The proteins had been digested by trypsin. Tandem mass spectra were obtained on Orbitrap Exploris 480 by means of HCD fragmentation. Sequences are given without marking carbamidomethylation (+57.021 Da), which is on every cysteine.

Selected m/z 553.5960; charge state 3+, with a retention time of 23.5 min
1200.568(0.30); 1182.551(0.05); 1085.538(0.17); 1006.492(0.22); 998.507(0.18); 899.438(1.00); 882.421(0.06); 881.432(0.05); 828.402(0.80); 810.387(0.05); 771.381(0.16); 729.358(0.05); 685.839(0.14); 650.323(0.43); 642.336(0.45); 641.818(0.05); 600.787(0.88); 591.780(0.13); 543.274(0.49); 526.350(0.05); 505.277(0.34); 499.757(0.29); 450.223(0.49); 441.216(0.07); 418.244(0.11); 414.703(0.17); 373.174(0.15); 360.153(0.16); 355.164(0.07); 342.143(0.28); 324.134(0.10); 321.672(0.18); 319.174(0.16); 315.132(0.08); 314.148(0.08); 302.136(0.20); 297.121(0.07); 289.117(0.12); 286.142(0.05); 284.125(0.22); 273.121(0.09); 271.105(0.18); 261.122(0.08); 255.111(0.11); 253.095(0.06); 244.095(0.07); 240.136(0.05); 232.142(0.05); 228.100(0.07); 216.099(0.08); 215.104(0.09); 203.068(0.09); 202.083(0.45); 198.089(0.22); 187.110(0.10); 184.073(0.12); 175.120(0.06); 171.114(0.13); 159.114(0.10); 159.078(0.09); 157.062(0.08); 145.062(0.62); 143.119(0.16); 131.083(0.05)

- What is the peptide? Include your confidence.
  SGGSAVDSVAGEHSVSGR
Assignment confidence: confident
Also possible: none

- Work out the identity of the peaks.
  175.12 y1 +R; 232.14 y2 +G; 319.17 y3 +S; 418.24 y4 +V; 505.28 y5 +S; 642.34 y6 +H; 321.67 y6^2; 771.38 y7 +E; 828.40 y8 +G; 414.70 y8^2; 899.44 y9 +A; 450.22 y9^2; 998.51 y10 +V; 499.76 y10^2; 1085.54 y11 +S; 543.27 y11^2; 1200.57 y12 +D; 600.79 y12^2; 650.32 y13^2 +V; 685.84 y14^2 +A; 729.36 y15^2 +S; 145.06 b2 +SG; 202.08 b3 +G; 289.12 b4 +S; 360.15 b5 +A; 810.39 y8-18; 881.43 y9-18; 1182.55 y12-18; 591.78 y12-18^2; 184.07 b3-18; 271.11 b4-18; 342.14 b5-18; 441.22 b6-18; 261.12 a4; 131.08 internal SA-28; 143.12 internal AV-28; 159.08 internal SA; 159.11 internal SV-28; 171.11 internal AV; 187.11 internal SV; 198.09 internal GSA-18; 203.07 internal DS; 215.10 internal VD; 216.10 internal GSA; 273.12 internal GGSA; 284.13 internal VDS-18; 286.14 internal AVD; 302.14 internal VDS; 324.13 internal GEH; 373.17 internal SAVD

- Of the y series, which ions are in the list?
  y1, y2, y3, y4, y5, y6, y7, y8, y9, y10, y11, y12, y13, y14 and y15.